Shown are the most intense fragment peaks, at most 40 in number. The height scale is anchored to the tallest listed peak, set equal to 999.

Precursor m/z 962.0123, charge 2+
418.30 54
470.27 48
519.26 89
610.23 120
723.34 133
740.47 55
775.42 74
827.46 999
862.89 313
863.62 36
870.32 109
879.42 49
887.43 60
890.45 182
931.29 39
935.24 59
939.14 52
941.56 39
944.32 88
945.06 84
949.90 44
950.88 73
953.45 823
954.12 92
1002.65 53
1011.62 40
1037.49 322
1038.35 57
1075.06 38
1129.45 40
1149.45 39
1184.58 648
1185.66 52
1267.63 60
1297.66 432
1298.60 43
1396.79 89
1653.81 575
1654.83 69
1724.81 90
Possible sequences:
1. ALLQMVQQFAVDFEKR | weak, 60%
2. something else | weak, 40%
Precursor neutral mass: 1922.010 Da
Fragment assignments: y12-H2O 2+ = 740.47; y6-H2O = 775.42; y14 2+ = 870.32; precursor-H2O 2+ = 953.45; y8 = 1011.62; y10 = 1267.63

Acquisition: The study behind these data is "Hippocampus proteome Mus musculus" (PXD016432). Source organism: Mus musculus. enzyme=trypsin. Instrument: Orbitrap Fusion ETD, CID. Fragment masses are of low resolution, good to about 0.5 m/z.